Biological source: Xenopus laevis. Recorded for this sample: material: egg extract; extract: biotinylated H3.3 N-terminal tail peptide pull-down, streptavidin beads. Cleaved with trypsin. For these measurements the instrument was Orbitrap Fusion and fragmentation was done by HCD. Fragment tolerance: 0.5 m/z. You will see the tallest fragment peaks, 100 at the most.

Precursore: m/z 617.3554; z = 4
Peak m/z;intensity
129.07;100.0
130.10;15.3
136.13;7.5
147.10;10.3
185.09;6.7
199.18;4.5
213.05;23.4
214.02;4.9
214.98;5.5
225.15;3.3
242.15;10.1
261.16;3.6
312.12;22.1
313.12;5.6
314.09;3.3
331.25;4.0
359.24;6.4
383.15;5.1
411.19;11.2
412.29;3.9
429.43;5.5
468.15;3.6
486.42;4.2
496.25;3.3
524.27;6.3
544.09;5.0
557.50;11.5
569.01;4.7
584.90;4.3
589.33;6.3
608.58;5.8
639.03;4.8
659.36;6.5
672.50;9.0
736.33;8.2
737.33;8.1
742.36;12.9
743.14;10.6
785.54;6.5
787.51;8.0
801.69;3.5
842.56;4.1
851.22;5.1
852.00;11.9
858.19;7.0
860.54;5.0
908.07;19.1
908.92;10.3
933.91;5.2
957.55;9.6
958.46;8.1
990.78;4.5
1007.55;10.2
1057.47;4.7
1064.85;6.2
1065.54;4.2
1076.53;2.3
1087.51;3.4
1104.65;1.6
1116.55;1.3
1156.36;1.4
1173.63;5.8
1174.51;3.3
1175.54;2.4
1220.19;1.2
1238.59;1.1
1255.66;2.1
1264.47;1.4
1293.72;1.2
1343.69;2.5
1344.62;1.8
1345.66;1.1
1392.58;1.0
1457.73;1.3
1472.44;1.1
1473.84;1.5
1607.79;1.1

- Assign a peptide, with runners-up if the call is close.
  LKPDVVITEKGISDLAQHYLVK
ID confidence: 99%

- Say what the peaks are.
  - 147.10: y1+
- 359.24: y3+
- 659.36: y5+
- 787.51: y6+
- 486.42: y8++
- 1173.63: y10+
- 1343.69: y12+
- 672.50: y12++
- 736.33: y13++
- 908.07: y16++
- 957.55: y17++
- 1007.55: y18++
- 1064.85: y19++
- 742.36: y20+++
- 242.15: b2+
- 383.15: b7++
- 1293.72: b12+
- 129.07: y1-H2O+
- 842.56: y15-H2O++
- 225.15: b2-NH3+
- 136.13: immonium Y
- 1174.51: y10+ M+1
- 1344.62: y12+ M+1

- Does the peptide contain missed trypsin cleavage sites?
  n = 1; after K10.

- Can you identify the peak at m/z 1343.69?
  The peak at m/z 1343.69 is y12+: the last 12 residues (GISDLAQHYLVK), charge 1+.